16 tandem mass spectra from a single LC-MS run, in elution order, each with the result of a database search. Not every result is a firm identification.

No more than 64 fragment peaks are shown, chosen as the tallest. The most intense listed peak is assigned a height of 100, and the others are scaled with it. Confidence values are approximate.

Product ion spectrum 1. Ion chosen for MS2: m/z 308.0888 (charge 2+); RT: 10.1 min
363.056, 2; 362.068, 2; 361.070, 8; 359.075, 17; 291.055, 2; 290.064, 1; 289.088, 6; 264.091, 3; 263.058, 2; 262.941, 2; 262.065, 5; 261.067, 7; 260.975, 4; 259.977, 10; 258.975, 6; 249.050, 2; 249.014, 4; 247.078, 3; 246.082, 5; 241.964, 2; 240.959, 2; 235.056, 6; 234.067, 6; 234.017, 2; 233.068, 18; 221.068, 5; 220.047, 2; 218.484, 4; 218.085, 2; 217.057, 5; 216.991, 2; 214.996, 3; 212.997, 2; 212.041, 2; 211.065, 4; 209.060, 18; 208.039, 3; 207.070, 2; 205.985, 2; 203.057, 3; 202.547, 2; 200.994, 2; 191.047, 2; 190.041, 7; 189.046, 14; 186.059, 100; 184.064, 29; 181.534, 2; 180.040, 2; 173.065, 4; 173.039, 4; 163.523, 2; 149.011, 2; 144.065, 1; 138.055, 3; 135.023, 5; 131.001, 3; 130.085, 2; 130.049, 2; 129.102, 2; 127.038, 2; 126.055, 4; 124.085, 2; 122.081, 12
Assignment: none found

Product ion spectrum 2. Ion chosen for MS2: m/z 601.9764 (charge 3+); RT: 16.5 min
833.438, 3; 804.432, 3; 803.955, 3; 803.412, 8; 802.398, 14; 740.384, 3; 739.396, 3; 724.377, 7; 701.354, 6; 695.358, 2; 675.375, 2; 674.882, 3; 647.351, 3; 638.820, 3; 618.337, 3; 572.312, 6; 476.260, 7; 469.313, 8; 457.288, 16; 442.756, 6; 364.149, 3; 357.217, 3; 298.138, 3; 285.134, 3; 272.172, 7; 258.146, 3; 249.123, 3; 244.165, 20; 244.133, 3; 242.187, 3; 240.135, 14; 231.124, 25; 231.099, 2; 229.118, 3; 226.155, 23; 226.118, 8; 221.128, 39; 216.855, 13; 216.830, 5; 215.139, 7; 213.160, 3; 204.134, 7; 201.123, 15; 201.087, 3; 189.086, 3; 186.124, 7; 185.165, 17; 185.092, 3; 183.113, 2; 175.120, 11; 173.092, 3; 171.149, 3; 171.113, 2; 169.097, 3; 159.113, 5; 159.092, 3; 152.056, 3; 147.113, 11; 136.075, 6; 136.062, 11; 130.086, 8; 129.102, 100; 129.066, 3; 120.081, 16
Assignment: DIKQDTTSITEDGKPR, 80%; alternatively another sequence or form, 20%
Peak assignments: y1 175.120, y2 272.172, y4 457.288, y5 572.312, b2 229.118, b3 357.217, b6 701.354, b7 802.398, a2 201.123

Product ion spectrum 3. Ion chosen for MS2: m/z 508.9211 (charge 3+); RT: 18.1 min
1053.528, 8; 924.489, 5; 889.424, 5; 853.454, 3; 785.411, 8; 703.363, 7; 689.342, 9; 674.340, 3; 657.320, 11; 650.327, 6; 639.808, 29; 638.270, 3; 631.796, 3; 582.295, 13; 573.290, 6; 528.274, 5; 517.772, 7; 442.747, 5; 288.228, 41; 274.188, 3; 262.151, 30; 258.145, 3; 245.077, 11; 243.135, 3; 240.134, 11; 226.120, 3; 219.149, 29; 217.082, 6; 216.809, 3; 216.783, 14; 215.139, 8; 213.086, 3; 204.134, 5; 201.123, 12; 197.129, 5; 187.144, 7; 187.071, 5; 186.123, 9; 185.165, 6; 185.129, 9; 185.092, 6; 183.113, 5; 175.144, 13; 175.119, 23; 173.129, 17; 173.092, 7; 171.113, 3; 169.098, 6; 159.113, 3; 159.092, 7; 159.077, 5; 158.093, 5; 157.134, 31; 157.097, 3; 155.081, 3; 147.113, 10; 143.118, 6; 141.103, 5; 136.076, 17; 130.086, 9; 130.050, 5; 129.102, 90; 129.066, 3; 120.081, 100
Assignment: FVDEVERMKESR, 98%
PTMs: none | Error: +0.8 ppm | Explained intensity: 35% | Order taken from the database: V5-R7, M8-E10
Peak assignments: y1 175.119, y2 262.151, y5 650.327, y8 2+ 517.772, y9 2+ 582.295, y10 2+ 639.808, y11 2+ 689.342, y1-NH3 158.093, y9-H2O 2+ 573.290, a2 219.149, Imm-F 120.081

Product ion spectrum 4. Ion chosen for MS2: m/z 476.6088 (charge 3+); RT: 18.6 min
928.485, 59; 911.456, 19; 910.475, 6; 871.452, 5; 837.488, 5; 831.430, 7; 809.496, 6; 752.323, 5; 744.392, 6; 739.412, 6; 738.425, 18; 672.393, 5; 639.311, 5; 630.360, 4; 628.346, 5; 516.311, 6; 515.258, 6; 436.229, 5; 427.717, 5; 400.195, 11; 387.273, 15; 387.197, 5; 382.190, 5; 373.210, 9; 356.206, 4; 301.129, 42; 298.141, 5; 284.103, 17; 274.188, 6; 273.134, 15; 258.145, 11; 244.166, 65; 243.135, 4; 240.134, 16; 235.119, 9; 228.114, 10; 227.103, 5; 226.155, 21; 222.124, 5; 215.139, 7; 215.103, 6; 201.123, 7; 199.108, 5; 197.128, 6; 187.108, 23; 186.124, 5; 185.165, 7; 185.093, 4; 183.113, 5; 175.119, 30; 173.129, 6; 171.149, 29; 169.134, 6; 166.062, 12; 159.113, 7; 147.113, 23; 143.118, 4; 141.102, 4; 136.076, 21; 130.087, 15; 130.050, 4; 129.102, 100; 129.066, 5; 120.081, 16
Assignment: KEKLEGADVTIPK, 90%
PTMs: none | Error: +1.0 ppm | Explained intensity: 33% | Protein: threonine--tRNA ligase (AA0117_g922, A0A177DXJ8) | Protein positions: 615-627 | Order taken from the database: K1-E2, K3-A7, V9-I11
Peak assignments: y1 147.113, y2 244.166, y6 672.393, b2 258.145, b8 871.452, b8 2+ 436.229, y1-H2O 129.102, y1-NH3 130.087, y2-H2O 226.155, b2-H2O 240.134, b8-NH3 2+ 427.717

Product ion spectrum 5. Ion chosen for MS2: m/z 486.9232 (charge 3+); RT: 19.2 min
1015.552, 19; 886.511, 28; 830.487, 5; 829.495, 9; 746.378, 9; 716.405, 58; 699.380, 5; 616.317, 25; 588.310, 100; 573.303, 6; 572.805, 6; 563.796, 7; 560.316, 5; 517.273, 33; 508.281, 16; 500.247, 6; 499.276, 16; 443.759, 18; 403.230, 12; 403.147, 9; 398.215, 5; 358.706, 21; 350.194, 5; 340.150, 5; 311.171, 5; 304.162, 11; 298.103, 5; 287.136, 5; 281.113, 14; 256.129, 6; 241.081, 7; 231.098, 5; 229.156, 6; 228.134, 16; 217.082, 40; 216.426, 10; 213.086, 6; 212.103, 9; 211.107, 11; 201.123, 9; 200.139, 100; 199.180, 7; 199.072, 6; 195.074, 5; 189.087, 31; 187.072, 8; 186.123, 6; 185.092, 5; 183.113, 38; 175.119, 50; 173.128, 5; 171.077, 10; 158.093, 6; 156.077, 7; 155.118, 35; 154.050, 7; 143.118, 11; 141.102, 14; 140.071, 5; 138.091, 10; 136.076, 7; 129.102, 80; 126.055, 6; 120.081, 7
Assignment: no peptide assigned

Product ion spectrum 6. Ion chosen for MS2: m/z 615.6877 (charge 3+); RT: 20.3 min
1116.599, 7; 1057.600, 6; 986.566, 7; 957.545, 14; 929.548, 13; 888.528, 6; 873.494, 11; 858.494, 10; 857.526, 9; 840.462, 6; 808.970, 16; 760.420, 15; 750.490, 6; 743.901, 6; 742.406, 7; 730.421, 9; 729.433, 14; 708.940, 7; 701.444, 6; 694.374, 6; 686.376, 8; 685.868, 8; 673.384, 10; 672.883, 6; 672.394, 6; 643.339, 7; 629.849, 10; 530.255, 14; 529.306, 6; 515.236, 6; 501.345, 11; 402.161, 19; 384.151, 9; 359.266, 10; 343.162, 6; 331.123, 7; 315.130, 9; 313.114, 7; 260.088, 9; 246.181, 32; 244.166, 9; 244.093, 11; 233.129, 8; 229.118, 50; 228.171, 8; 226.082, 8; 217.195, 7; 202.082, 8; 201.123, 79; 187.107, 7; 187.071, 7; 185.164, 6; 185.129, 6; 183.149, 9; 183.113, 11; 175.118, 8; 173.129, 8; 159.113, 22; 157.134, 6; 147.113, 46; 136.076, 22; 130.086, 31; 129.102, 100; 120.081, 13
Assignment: none found

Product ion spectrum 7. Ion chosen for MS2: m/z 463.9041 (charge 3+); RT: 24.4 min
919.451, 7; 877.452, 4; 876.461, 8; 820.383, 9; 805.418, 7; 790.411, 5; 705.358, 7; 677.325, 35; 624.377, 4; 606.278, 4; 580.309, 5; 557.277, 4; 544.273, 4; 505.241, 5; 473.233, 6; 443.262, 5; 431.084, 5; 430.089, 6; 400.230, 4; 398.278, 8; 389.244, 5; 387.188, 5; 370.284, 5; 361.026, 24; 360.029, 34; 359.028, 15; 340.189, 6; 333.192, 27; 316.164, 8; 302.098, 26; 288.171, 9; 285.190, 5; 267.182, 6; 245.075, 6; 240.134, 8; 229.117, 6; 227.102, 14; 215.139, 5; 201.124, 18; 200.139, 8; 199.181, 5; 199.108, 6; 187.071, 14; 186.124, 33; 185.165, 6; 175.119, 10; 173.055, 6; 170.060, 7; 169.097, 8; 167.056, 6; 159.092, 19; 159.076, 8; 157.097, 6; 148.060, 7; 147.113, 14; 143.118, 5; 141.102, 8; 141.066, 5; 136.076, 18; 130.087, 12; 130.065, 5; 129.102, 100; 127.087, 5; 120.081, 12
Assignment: VGEDIAKATGDWK, 99%
PTMs: none | Error: -2.2 ppm | Explained intensity: 38% | Order taken from the database: V1-G2, E3-I5, A8-T9, G10-D11
Peak assignments: y1 147.113, y2 333.192, y4 505.241, y6 677.325, y7 805.418, y8 876.461, b2 157.097, y1-NH3 130.087, y2-NH3 316.164, y10-NH3 2+ 544.273, a2 129.102, GED internal 302.098, Imm-W 159.092

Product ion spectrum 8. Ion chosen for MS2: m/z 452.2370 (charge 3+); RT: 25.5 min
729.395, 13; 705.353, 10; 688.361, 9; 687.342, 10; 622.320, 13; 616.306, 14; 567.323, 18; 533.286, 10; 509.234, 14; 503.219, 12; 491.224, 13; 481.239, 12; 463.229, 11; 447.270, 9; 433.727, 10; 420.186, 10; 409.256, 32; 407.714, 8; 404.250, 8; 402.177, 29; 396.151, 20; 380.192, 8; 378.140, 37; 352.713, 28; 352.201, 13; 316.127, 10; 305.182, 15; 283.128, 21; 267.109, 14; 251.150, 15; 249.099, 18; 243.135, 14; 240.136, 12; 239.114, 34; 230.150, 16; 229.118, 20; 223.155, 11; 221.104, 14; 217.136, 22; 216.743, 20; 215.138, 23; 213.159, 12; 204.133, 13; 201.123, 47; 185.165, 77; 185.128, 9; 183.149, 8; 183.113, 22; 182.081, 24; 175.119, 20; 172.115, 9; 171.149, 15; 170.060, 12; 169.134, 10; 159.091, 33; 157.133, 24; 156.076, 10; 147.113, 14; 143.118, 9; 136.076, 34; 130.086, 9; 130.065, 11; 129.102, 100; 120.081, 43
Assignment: none found

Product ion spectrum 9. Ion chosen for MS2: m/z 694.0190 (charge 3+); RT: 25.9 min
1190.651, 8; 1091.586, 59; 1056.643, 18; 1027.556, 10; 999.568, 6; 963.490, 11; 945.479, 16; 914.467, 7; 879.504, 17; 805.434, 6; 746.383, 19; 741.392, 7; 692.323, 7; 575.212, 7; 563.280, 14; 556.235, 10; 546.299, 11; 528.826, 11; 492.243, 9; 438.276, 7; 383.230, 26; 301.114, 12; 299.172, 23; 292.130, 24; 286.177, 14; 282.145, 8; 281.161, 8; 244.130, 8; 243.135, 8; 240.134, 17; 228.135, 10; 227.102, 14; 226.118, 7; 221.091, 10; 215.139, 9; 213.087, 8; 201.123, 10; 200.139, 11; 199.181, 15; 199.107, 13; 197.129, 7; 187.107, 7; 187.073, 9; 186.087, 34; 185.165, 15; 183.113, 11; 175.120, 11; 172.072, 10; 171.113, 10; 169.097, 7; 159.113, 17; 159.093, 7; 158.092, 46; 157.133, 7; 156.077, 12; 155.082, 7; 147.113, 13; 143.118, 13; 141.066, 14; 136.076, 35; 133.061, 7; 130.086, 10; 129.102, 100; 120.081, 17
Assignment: NALNGEYGAVPDVARDYKK, 90%
PTMs: none | Error: -1.6 ppm | Explained intensity: 46% | Order taken from the database: N1-A2, N4-E6, Y7-A9, P11-D12, V13-D16, Y17-K18
Peak assignments: y1 147.113, y3 438.276, y7 879.504, y9 1091.586, y9 2+ 546.299, y10 1190.651, y13 2+ 741.392, b2 186.087, b3 299.172, y1-H2O 129.102, y1-NH3 130.086, b3-H2O 281.161, b3-NH3 282.145, a2 158.092, GAV internal 228.135, YGA internal 292.130, NGE internal 301.114, Imm-Y 136.076

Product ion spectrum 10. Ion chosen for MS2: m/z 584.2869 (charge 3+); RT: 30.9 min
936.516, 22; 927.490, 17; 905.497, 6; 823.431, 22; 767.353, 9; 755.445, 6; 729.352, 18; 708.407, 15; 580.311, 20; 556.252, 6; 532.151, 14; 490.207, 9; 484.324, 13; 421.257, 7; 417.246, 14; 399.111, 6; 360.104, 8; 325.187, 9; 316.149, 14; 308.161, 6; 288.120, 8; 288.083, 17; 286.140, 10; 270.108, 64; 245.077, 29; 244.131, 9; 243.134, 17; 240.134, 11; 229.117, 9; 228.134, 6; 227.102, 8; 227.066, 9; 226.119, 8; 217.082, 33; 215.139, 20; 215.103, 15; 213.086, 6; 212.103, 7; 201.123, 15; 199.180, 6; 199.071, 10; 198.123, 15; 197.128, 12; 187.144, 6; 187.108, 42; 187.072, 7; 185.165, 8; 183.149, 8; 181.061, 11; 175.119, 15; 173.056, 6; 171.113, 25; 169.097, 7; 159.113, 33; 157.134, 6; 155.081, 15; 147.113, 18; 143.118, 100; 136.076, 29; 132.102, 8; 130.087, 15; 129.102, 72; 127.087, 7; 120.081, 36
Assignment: AVDEDGDILDKYGNVK, 99%
PTMs: none | Error: -1.8 ppm | Explained intensity: 36% | Order taken from the database: A1-V2, E4-I8, G13-V15
Peak assignments: y1 147.113, y4 417.246, y5 580.311, y6 708.407, y7 823.431, y8 936.516, b2 171.113, b3 286.140, y1-H2O 129.102, y1-NH3 130.087, a2 143.118, DGD internal 288.083, DED internal 360.104, Imm-Y 136.076

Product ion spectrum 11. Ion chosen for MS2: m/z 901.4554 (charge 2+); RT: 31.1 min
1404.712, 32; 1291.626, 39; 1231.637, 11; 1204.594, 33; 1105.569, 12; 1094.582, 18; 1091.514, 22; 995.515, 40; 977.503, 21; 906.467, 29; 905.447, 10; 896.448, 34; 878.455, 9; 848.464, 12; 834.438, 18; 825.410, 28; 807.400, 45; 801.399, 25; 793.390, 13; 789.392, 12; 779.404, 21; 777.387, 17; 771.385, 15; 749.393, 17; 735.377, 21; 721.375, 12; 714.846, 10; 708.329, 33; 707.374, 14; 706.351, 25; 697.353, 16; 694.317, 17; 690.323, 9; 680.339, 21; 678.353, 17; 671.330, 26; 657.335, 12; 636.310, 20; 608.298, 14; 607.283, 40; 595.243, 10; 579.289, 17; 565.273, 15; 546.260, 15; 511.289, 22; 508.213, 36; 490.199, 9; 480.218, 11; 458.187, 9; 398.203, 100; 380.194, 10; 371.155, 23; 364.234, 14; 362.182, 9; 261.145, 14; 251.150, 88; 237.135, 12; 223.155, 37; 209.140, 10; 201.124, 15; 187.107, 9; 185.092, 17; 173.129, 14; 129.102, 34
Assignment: not identified

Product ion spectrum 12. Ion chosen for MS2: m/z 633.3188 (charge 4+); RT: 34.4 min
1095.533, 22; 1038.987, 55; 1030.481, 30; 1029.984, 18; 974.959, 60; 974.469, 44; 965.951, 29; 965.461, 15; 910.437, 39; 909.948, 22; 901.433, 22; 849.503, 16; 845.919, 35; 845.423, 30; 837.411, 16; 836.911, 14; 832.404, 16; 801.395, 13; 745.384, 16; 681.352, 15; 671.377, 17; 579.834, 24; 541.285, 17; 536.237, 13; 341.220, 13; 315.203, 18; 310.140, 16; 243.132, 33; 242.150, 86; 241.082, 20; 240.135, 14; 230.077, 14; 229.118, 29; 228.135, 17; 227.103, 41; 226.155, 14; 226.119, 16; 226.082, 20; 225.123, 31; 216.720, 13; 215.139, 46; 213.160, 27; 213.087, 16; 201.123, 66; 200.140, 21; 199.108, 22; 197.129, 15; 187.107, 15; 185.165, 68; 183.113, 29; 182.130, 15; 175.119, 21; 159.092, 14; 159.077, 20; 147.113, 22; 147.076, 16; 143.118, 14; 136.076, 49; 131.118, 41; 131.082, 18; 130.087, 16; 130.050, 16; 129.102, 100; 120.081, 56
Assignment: IQVLEEEAEESDRTIRELNEK, 90%
PTMs: none | Error: -3.8 ppm | Explained intensity: 39% | Protein: Tropomyosin (AA0117_g6059, A0A177DN76) | Protein positions: 88-108 | Order taken from the database: I1-Q2, A8-E9, E10-D12, R13-E20
Peak assignments: y1 147.113, y9 2+ 579.834, y12 2+ 745.384, y14 2+ 845.423, y15 2+ 909.948, y16 2+ 974.469, y17 2+ 1038.987, y18 2+ 1095.533, b2 242.150, b3 341.220, y1-H2O 129.102, y1-NH3 130.087, y13-NH3 2+ 801.395, y14-NH3 2+ 836.911, y15-NH3 2+ 901.433, y16-H2O 2+ 965.461, y16-NH3 2+ 965.951, y17-H2O 2+ 1029.984, y17-NH3 2+ 1030.481, b2-NH3 225.123, y14-NH3 2+ isotope 837.411, y14 2+ isotope 845.919

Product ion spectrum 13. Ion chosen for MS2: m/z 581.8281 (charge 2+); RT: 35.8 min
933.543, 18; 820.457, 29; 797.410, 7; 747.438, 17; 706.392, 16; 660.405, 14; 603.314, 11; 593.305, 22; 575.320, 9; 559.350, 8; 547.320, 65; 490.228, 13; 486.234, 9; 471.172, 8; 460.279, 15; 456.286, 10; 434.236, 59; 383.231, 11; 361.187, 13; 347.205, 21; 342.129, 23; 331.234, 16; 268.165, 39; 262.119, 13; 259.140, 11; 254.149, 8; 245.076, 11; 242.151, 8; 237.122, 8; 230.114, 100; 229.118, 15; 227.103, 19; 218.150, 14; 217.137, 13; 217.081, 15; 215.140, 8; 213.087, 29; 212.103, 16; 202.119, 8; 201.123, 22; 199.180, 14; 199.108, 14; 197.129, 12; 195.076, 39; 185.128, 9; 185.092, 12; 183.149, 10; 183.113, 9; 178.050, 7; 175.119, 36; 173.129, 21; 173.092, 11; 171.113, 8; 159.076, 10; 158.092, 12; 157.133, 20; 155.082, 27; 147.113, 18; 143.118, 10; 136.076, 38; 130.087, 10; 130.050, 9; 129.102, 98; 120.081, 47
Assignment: TQIGGFVELAK, 98%
PTMs: none | Error: +2.0 ppm | Explained intensity: 37% | Protein: Bli-3 protein (AA0117_g9998, A0A177D6B6) | Protein positions: 167-177 | Order taken from the database: T1-Q2, G4-F6
Peak assignments: y1 147.113, y2 218.150, y3 331.234, y4 460.279, y5 559.350, y8 820.457, y9 933.543, b2 230.114, y1-H2O 129.102, y1-NH3 130.087, y2-NH3 201.123, b2-H2O 212.103, b2-NH3 213.087, a2 202.119, GGF internal 262.119, GGFV internal 361.187, Imm-F 120.081

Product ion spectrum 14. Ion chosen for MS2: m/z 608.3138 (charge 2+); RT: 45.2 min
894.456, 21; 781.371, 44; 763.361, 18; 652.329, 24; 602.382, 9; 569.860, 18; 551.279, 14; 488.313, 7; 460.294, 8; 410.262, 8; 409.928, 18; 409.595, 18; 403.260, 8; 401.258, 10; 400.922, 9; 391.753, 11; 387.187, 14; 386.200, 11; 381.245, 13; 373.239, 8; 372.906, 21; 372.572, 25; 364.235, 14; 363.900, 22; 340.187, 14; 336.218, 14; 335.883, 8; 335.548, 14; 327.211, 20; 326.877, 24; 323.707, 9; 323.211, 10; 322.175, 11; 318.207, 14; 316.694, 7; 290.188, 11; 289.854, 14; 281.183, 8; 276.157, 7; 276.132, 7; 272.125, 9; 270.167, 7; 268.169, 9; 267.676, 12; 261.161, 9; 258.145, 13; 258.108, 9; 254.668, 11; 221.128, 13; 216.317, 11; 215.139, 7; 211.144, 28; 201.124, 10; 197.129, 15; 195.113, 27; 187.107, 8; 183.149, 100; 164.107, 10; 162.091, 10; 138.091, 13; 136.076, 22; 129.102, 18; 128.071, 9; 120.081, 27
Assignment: (pyro)-QIPIETFQEK, 75%; alternatively another sequence or form, 25%
Peak assignments: y2 276.157, y4 551.279, y5 652.329, y6 781.371, y7 894.456, b3 322.175, y1-H2O 129.102, y2-H2O 258.145, y3-H2O 386.200, y3-NH3 387.187, y6-H2O 763.361, a2 197.129, PIE internal 340.187, Imm-F 120.081

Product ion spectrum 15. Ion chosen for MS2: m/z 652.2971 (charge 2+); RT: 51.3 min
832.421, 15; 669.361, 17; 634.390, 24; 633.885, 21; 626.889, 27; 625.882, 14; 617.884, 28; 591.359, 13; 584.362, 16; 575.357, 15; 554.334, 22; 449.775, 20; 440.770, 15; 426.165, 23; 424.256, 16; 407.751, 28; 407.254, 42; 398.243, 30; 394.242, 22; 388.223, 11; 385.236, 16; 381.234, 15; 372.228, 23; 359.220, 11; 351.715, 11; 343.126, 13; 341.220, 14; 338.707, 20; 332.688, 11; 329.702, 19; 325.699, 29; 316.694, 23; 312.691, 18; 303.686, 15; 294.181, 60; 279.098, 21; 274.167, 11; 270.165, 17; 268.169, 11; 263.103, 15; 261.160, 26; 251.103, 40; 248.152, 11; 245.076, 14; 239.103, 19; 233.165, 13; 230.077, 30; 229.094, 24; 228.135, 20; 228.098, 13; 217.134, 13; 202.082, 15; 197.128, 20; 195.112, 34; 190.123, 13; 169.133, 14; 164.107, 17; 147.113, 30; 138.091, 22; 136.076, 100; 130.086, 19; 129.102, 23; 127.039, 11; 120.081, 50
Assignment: (ac)-ANDEYDFLFK, 90%
PTMs: acetylation on the N-terminus | Error: +2.2 ppm | Explained intensity: 28% | Order taken from the database: A1-N2, F7-L8
Peak assignments: y1 147.113, y2 294.181, y4 554.334, y5 669.361, y6 832.421, b2 228.098, b3 343.126, y1-H2O 129.102, y1-NH3 130.086, YDF internal 426.165, Imm-F 120.081, Imm-Y 136.076

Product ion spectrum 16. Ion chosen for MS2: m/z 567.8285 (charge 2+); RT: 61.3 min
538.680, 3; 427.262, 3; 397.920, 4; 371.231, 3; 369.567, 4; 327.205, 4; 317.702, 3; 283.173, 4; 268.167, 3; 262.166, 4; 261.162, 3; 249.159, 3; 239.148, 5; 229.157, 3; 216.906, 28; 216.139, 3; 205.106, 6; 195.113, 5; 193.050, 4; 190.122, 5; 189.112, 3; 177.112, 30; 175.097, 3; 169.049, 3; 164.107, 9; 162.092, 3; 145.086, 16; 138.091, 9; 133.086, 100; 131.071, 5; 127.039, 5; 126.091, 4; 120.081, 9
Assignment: unidentified

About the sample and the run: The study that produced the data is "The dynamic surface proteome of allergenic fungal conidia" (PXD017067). Conditions of this sample: organism: Alternaria alternata; material: resting conidia. The proteins underwent trypsin digestion. The experiment used Q Exactive as its mass spectrometer.